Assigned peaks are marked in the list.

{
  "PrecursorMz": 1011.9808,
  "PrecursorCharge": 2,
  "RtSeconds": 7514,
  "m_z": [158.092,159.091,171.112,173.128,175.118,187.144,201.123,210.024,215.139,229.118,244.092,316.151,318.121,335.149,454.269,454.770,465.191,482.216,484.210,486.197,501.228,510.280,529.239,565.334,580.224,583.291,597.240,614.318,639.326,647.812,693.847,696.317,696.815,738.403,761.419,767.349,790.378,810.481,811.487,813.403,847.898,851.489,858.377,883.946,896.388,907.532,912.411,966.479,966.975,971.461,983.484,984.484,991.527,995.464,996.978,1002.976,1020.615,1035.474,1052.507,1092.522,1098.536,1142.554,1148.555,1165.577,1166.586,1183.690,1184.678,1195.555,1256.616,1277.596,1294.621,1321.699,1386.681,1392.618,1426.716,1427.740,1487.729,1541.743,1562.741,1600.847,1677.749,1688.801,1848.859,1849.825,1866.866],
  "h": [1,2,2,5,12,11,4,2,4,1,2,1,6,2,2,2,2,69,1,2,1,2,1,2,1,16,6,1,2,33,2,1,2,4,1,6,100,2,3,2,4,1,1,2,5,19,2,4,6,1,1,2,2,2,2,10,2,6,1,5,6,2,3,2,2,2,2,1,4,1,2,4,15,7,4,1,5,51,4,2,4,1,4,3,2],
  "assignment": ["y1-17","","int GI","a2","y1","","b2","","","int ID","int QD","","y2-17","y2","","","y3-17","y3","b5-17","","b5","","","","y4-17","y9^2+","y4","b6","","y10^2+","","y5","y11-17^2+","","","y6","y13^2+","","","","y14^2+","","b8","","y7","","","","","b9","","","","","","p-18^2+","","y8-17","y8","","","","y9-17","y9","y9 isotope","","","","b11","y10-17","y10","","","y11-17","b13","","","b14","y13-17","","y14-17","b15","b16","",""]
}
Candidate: SLQDGIDEIREAVDFC[Carbamidomethyl]R - 99%
PTMs: carbamidomethylation on C16 | Calculated monoisotopic mass: 2021.9477 Da | Intensity explained: 74% | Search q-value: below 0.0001 | Taxon: Pseudomonas aeruginosa | Measured neutral mass: 2021.947 Da

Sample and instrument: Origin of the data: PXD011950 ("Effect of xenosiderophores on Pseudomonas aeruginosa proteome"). The analysed material came from Pseudomonas aeruginosa PAO1. The sample: strain: PAO1; material: cell lysate; medium: iron-starvation medium. Peptides were produced with trypsin as the protease. Data were collected on Q Exactive.